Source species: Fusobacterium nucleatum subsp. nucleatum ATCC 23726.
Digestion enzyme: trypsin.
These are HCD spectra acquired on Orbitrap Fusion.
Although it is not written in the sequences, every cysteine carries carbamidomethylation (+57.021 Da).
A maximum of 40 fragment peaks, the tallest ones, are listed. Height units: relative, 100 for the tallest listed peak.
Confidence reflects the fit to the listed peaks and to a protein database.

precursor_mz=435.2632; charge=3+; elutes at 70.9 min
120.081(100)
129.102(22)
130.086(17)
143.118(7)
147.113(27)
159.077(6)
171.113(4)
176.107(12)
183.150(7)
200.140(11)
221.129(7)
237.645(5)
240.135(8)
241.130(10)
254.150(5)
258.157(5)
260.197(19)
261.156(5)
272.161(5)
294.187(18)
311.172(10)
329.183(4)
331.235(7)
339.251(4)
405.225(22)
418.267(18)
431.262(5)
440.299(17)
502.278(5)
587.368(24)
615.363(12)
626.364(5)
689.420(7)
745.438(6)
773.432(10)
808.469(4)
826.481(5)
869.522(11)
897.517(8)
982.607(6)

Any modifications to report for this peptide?
No, none to report.

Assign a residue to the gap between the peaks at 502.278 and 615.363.
The step is 113.085; leucine or isoleucine (L/I) has residue mass 113.084 and matches it.

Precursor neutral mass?
1302.768 Da; that is (m/z − 1.00728) times 3.

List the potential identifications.
- FTRPITGLSALK (confidence 0.99)

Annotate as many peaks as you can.
y1 at 147.113, y2 at 260.197, y3 at 331.235, y4 at 418.267, y7 at 689.420, b3 at 405.225, b4 at 502.278, b5 at 615.363, b7 at 773.432, y1-H2O at 129.102, y1-NH3 at 130.086, a2 at 221.129, a5 at 587.368, a7 at 745.438, int GL-CO at 143.118, int TG at 159.077, int GL at 171.113, int ITG-H2O at 254.150, int TR at 258.157, int ITG at 272.161, int GLSA at 329.183, Imm-F at 120.081